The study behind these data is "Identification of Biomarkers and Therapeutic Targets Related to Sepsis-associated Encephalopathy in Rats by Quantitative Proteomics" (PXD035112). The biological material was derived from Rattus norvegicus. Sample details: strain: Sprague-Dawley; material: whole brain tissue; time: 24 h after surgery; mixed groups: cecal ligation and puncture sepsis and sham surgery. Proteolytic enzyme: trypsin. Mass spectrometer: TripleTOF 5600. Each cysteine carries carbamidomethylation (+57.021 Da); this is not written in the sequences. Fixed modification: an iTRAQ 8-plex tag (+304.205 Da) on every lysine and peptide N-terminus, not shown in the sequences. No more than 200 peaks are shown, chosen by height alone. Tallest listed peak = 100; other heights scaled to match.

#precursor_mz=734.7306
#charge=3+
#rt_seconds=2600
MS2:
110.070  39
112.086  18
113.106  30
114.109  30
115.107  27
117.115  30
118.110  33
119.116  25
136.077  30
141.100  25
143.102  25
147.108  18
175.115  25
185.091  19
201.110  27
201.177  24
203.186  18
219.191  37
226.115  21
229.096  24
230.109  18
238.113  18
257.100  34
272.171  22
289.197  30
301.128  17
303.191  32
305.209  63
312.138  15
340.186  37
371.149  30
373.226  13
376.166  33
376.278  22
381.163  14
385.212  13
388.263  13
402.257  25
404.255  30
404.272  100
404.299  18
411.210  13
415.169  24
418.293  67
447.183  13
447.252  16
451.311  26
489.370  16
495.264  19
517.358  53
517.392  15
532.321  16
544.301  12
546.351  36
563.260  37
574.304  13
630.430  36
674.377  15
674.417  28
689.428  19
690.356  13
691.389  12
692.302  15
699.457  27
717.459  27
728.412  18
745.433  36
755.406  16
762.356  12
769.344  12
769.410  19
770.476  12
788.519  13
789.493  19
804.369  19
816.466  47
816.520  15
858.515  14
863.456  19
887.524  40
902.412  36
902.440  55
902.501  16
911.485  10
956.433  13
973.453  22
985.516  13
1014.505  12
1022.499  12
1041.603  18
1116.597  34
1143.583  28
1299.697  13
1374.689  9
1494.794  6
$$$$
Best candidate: IQQAAATAGLAPIELCDR - 90%
Modified residues: only the fixed ones | Formula: C87[13C]7H160N27[15N]O30S | Matched intensity: 22% | Backbone bonds with an ion: 8 of 17 | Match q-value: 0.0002 | Measured neutral mass: 2201.170 Da | Order not shown by the fragments: T7-A8, G9-A11, P12-I13, L15-R18
Annotated peaks:
| m/z | ion |
|---|---|
| 112.086 | imm(R-NH3) |
| 113.106 | tag reporter |
| 114.109 | tag reporter |
| 115.107 | tag reporter |
| 117.115 | tag reporter |
| 118.110 | tag reporter |
| 119.116 | tag reporter |
| 418.293 | b1 |
| 546.351 | b2 |
| 563.260 | y4 |
| 674.417 | b3 |
| 692.302 | y5 |
| 887.524 | b6 |
| 902.440 | y7 |
| 1041.603 | b8-H2O |
| 1143.583 | y10 |